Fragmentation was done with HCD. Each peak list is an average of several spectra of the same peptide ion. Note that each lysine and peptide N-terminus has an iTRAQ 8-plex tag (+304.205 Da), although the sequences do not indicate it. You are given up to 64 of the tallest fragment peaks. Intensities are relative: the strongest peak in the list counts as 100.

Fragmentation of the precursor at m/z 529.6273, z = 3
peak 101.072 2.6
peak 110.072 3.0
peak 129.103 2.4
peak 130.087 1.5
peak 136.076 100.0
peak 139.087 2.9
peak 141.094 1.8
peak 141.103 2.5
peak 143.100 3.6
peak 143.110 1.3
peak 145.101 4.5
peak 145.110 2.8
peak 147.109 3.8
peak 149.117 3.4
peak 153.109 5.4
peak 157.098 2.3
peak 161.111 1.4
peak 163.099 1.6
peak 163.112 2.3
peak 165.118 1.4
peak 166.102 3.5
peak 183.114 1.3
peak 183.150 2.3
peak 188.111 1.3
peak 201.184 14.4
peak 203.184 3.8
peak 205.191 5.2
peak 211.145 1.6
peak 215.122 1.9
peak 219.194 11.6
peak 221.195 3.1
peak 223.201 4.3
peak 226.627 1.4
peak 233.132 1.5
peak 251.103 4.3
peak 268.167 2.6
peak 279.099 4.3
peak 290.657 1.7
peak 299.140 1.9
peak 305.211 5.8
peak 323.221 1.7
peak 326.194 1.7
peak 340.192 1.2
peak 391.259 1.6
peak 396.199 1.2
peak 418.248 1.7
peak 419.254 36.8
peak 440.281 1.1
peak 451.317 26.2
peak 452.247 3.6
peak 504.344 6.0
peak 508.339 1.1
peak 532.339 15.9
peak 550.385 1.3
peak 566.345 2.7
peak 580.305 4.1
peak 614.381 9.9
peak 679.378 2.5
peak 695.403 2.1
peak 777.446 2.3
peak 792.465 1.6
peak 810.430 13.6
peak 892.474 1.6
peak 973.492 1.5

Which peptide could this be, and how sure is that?
NIYDYYK (prob. 0.99)

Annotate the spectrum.
451.317 -> y(1) +K; 614.381 -> y(2) +Y; 777.446 -> y(3) +Y; 892.474 -> y(4) +D; 419.254 -> b(1) +N; 532.339 -> b(2) +I; 695.403 -> b(3) +Y; 810.430 -> b(4) +D; 973.492 -> b(5) +Y; 391.259 -> a(1); 504.344 -> a(2); 251.103 -> internal YD-CO; 279.099 -> internal YD; 136.076 -> immonium Y; 305.211 -> intact tag

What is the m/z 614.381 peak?
The ion y(2) accounts for m/z 614.381: the last 2 residues (YK), charge 1+.

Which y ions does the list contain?
y1, y2, y3 and y4.